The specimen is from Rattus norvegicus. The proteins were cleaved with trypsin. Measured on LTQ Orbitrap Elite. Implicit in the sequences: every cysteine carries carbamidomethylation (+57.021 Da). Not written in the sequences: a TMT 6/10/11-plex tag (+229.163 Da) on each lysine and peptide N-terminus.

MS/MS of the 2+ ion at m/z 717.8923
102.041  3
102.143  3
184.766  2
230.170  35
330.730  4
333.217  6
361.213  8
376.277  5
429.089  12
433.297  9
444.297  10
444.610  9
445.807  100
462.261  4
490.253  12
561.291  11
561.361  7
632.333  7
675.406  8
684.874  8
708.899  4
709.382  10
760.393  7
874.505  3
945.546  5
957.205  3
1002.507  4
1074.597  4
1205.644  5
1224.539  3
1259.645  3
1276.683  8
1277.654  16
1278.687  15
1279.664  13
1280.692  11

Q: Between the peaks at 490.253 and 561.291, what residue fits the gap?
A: Gap of 71.038 observed, consistent with residue mass 71.037 for alanine (A).

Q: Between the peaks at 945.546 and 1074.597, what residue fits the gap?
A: Taking the difference yields 129.051, in agreement with glutamate (E), residue mass 129.043.

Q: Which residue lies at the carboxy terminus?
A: Lysine (K).

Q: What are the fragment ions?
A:
230.17 whole tag
333.22 a1
361.21 b1
376.28 y1
433.30 y2
462.26 a2
490.25 b2
561.29 b3
561.36 y3
632.33 b4
675.41 y4
708.90 precursor-H2O++
709.38 precursor-NH3++
760.39 b5
874.51 y6
945.55 y7
1002.51 b7
1074.60 y8

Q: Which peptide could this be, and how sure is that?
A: {"MEAAQNQGK": "secure"}